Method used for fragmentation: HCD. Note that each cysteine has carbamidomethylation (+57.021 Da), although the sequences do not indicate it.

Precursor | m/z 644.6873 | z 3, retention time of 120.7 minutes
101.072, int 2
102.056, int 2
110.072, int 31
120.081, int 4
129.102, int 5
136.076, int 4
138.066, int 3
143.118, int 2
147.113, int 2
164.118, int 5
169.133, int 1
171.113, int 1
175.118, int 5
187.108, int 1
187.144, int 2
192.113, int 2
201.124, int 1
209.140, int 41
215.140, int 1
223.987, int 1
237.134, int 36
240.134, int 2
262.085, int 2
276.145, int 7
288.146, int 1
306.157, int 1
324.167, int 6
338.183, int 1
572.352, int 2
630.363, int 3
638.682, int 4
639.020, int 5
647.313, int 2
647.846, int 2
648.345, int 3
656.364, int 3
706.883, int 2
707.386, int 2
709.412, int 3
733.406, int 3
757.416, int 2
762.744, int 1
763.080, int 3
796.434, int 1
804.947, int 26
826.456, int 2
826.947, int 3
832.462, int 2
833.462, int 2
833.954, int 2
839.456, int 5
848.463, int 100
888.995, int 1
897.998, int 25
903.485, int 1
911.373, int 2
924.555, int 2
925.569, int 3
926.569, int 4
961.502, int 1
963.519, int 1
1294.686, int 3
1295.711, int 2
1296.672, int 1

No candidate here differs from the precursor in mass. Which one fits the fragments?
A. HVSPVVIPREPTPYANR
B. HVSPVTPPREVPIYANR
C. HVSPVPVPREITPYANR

(B)
Matched b and y ions stand at 7 for A, 11 for B and 7 for C.

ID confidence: secure
Fragment ions:
175.118	y1+
733.406	y6+
832.462	y7+
961.502	y8+
656.364	y11++
706.883	y12++
804.947	y14++
848.463	y15++
897.998	y16++
237.134	b2+
324.167	b3+
1294.686	y11-NH3+
647.846	y11-NH3++
796.434	y14-NH3++
839.456	y15-H2O++
888.995	y16-H2O++
306.157	b3-H2O+
209.140	a2+
638.682	parent-H2O+++
639.020	parent-NH3+++
187.108	int(VS)
201.124	int(VT)
102.056	immonium E
110.072	immonium H
136.076	immonium Y
648.345	y11-NH3++ isotope
707.386	y12++ isotope